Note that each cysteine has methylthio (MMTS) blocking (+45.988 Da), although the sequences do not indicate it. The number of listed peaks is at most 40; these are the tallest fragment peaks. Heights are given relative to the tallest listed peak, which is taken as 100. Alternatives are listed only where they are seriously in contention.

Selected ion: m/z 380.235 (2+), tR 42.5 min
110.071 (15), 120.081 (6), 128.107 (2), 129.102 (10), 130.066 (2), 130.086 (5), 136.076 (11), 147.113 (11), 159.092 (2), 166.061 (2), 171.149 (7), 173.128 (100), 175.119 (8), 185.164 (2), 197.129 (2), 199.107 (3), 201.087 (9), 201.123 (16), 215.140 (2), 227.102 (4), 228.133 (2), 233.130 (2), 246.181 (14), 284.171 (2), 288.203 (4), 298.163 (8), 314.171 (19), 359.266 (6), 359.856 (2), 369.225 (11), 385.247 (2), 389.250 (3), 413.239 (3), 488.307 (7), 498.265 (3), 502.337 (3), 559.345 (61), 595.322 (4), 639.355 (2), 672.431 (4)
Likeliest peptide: SLAEIVK
Assignment confidence: 0.99
Molecular formula: C34H62N8O11 | Backbone bonds with an ion: 6 of 6 | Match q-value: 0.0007 | Measured neutral mass: 758.455 Da
Identified fragments: y1-18 = 129.102, y1-17 = 130.086, y1 = 147.113, a2 = 173.128, internal AE = 201.087, b2 = 201.123, y2 = 246.181, internal LAE = 314.171, y3 = 359.266, internal AEIV = 413.239, y4 = 488.307, y5 = 559.345, y6 = 672.431

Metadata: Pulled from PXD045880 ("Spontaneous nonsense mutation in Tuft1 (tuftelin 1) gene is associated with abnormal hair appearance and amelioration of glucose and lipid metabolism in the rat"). In terms of species, the sample is from Rattus norvegicus. Experimental condition: strain: BXH6 recombinant inbred; material: liver; genotype: wild type. Digestion of the proteins employed trypsin. Data were collected with HCD fragmentation on Orbitrap Exploris 480.